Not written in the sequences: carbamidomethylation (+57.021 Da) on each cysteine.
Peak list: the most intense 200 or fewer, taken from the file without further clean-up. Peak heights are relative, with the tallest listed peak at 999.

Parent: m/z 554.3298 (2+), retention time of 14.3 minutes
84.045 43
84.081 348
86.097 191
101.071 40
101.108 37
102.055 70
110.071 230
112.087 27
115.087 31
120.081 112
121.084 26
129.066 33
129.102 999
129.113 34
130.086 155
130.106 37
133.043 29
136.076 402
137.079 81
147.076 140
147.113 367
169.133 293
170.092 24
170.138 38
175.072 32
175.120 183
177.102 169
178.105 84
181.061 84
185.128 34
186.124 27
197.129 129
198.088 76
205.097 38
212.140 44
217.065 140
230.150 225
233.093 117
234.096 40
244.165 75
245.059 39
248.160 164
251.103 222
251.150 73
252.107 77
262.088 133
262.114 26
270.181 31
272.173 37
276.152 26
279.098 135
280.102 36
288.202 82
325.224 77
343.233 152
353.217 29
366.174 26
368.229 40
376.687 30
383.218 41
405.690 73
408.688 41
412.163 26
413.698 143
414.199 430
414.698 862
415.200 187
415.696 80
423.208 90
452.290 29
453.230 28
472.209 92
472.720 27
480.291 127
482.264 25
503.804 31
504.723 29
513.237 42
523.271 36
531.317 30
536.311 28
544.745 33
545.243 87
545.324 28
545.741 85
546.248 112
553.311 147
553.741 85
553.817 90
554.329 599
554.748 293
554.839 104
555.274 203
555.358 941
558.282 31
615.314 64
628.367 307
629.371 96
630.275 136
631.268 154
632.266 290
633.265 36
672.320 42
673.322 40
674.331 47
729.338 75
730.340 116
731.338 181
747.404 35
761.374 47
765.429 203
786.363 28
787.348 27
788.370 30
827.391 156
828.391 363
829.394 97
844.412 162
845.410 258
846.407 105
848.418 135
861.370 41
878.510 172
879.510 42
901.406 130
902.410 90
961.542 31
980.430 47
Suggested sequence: TKIHPALAEK (99%)
Mods: none
Elemental formula: C50H86N14O14
Calculated monoisotopic mass: 1106.6448 Da
Bond coverage: 7 of 9
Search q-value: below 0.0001
Protein's organism: Nasonia vitripennis
Matched peaks: {"147.11": "y1", "276.15": "y2", "531.32": "y5", "628.37": "y6", "765.43": "y7", "383.22": "y7++", "878.51": "y8", "503.80": "y9++", "230.15": "b2", "343.23": "b3", "480.29": "b4", "961.54": "b9", "129.10": "y1-H2O", "130.09": "y1-NH3", "747.40": "y7-H2O", "212.14": "b2-H2O", "325.22": "b3-H2O", "545.32": "precursor-H2O++", "554.33": "precursor++", "353.22": "int PALA", "482.26": "int PALAE", "84.05": "imm. E-H2O", "84.08": "imm. K-NH3", "86.10": "imm. L/I", "101.11": "imm. K", "102.06": "imm. E", "110.07": "imm. H", "130.11": "y1-H2O iso1", "629.37": "y6 iso1", "879.51": "y8 iso1"}

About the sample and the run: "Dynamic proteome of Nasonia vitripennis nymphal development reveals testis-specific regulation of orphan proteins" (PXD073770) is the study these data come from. Sample source (organism): Nasonia vitripennis. The enzyme used for digestion was trypsin. Acquisition instrument: Q Exactive HF.